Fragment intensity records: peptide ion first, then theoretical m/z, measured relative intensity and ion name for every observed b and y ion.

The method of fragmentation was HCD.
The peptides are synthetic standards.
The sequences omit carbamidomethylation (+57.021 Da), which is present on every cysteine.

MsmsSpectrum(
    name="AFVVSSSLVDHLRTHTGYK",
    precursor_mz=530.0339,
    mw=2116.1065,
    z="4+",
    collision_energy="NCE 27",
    ms2=[
    (147.113, 10.5, "y1"),
    (219.113, 38.9, "b2"),
    (318.181, 12.0, "b3"),
    (471.261, 6.1, "b13³⁺"),
    (509.607, 5.6, "y13³⁺"),
    (538.618, 13.0, "y14³⁺"),
    (567.629, 25.7, "y15³⁺"),
    (600.651, 27.9, "y16³⁺"),
    (614.315, 13.8, "y10²⁺"),
    (628.338, 16.4, "b12²⁺"),
    (633.674, 18.7, "y17³⁺"),
    (663.849, 14.4, "y11²⁺"),
    (720.391, 8.8, "y12²⁺"),
    (763.907, 22.1, "y13²⁺"),
    (807.423, 41.3, "y14²⁺"),
    (825.442, 7.5, "b15²⁺"),
    (850.939, 100.0, "y15²⁺"),
    (900.474, 12.7, "y16²⁺")
]
)

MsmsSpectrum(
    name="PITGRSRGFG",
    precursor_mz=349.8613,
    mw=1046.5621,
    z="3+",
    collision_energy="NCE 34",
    ms2=[
    (211.144, 3.0, "b2"),
    (223.108, 5.1, "y2"),
    (340.185, 1.4, "y6²⁺"),
    (368.696, 8.8, "y7²⁺"),
    (419.220, 71.4, "y8²⁺"),
    (436.230, 5.8, "y4"),
    (475.762, 100.0, "y9²⁺"),
    (523.262, 13.5, "y5")
]
)

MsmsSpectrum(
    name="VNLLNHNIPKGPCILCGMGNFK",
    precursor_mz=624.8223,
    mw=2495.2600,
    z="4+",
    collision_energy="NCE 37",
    ms2=[
    (147.113, 65.9, "y1"),
    (214.119, 69.4, "b2"),
    (294.181, 39.3, "y2"),
    (327.203, 20.9, "b3"),
    (465.246, 41.1, "y4"),
    (596.286, 19.3, "y5"),
    (691.389, 16.1, "b6"),
    (805.432, 53.0, "b7"),
    (813.338, 100.0, "y7"),
    (918.516, 51.4, "b8"),
    (926.422, 34.7, "y8"),
    (1039.506, 11.0, "y9"),
    (1296.590, 14.6, "y11"),
    (1691.843, 10.3, "y15")
]
)

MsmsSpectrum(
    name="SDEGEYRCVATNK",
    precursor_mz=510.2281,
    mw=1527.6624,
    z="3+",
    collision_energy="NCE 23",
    ms2=[
    (131.081, 1.6, "y2²⁺"),
    (147.113, 0.8, "y1"),
    (203.066, 30.3, "b2"),
    (261.156, 0.9, "y2"),
    (332.109, 7.6, "b3"),
    (362.203, 1.5, "y3"),
    (389.130, 1.0, "b4"),
    (419.172, 1.2, "b7²⁺"),
    (424.724, 3.1, "y7²⁺"),
    (433.241, 6.1, "y4"),
    (499.188, 1.0, "b8²⁺"),
    (506.256, 17.6, "y8²⁺"),
    (518.173, 1.2, "b5"),
    (532.309, 1.3, "y5"),
    (548.722, 1.1, "b9²⁺"),
    (570.777, 6.2, "y9²⁺"),
    (584.240, 0.3, "b10²⁺"),
    (599.288, 56.9, "y10²⁺"),
    (663.809, 100.0, "y11²⁺"),
    (692.340, 1.7, "y6"),
    (721.322, 18.6, "y12²⁺")
]
)

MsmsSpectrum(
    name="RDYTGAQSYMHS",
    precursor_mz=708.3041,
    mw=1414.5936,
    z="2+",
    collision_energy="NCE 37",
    ms2=[
    (243.109, 100.0, "y2"),
    (272.135, 12.3, "b2"),
    (332.656, 5.8, "b6²⁺"),
    (374.149, 12.4, "y3"),
    (396.685, 2.5, "b7²⁺"),
    (435.199, 1.9, "b3"),
    (440.201, 12.2, "b8²⁺"),
    (536.246, 5.1, "b4"),
    (537.213, 1.5, "y4"),
    (593.268, 22.8, "b5"),
    (624.245, 1.6, "y5"),
    (655.783, 2.4, "b11²⁺"),
    (664.305, 29.4, "b6"),
    (792.363, 24.4, "b7"),
    (879.396, 52.6, "b8"),
    (1042.459, 58.1, "b9"),
    (1173.499, 53.0, "b10")
]
)

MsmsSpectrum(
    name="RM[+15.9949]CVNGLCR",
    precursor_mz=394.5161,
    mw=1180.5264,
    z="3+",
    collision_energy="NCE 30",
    ms2=[
    (175.119, 62.0, "y1"),
    (232.591, 27.6, "b3²⁺"),
    (304.144, 40.1, "b2"),
    (335.150, 100.0, "y2"),
    (448.234, 15.2, "y3"),
    (464.174, 79.8, "b3"),
    (505.255, 75.5, "y4"),
    (563.243, 21.6, "b4"),
    (619.298, 51.9, "y5")
]
)

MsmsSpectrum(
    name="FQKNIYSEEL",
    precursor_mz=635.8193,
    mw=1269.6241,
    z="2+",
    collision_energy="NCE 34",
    ms2=[
    (132.102, 100.0, "y1"),
    (261.145, 30.0, "y2"),
    (276.134, 75.8, "b2"),
    (390.187, 5.8, "y3"),
    (404.229, 15.8, "b3"),
    (477.219, 5.1, "y4"),
    (518.272, 61.9, "b4"),
    (570.272, 8.4, "b9²⁺"),
    (631.356, 56.6, "b5"),
    (753.367, 5.9, "y6"),
    (794.420, 35.4, "b6"),
    (881.452, 26.5, "b7"),
    (995.504, 39.1, "y8"),
    (1010.494, 30.7, "b8"),
    (1123.563, 13.2, "y9"),
    (1139.537, 11.2, "b9")
]
)

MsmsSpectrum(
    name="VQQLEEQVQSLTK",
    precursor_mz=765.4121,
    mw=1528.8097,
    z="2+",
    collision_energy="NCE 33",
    ms2=[
    (147.113, 16.7, "y1"),
    (228.134, 100.0, "b2"),
    (248.160, 43.0, "y2"),
    (356.193, 58.3, "b3"),
    (361.245, 13.5, "y3"),
    (448.277, 40.6, "y4"),
    (469.277, 9.4, "b4"),
    (531.277, 1.4, "y9²⁺"),
    (576.335, 32.8, "y5"),
    (598.320, 5.1, "b5"),
    (675.404, 26.0, "y6"),
    (727.362, 9.4, "b6"),
    (803.462, 15.8, "y7"),
    (855.421, 5.1, "b7"),
    (932.505, 32.0, "y8"),
    (954.489, 4.0, "b8"),
    (1061.547, 44.8, "y9"),
    (1174.631, 35.1, "y10"),
    (1302.690, 28.1, "y11")
]
)

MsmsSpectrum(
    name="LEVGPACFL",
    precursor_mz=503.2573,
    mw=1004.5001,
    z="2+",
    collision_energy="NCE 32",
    ms2=[
    (132.102, 90.0, "y1"),
    (243.134, 80.1, "b2"),
    (279.170, 100.0, "y2"),
    (342.202, 15.5, "b3"),
    (399.224, 11.9, "b4"),
    (439.201, 14.9, "y3"),
    (496.277, 16.1, "b5"),
    (567.314, 35.1, "b6"),
    (664.312, 16.8, "y6"),
    (727.344, 37.7, "b7"),
    (874.413, 19.5, "b8")
]
)